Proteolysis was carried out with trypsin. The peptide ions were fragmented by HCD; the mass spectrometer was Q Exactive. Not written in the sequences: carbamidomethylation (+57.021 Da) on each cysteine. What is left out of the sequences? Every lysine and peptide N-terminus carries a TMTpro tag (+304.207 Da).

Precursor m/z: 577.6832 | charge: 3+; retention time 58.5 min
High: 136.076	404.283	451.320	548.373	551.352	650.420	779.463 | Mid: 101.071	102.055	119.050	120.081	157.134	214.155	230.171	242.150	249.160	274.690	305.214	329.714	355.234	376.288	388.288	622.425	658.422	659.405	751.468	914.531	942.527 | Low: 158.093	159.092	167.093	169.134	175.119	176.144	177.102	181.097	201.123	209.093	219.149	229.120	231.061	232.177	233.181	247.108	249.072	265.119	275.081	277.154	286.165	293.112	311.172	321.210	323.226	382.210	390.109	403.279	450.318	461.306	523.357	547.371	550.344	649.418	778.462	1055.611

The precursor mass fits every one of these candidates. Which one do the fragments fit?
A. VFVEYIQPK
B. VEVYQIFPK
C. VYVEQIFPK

Answer: A (VFVEYIQPK). Ion matches (b and y): 9 for A, 4 for B and 4 for C.

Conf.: secure
Matched peaks:
immonium Q: 101.071
immonium E: 102.055
immonium F: 120.081
immonium Y: 136.076
internal VE-CO: 201.123
internal IQ-CO: 214.155
internal VE: 229.120
internal IQ: 242.150
internal YI-CO: 249.160
internal EY-CO: 265.119
y2²⁺: 274.690
internal YI: 277.154
internal EY: 293.112
whole tag: 305.214
a1: 376.288
b1: 404.283
y1: 451.320
a2: 523.357
y2: 548.373
b2: 551.352
a3: 622.425
b3: 650.420
y3-H2O: 658.422
y3-NH3: 659.405
a4: 751.468
b4: 779.463
a5: 914.531
b5: 942.527
b6: 1055.611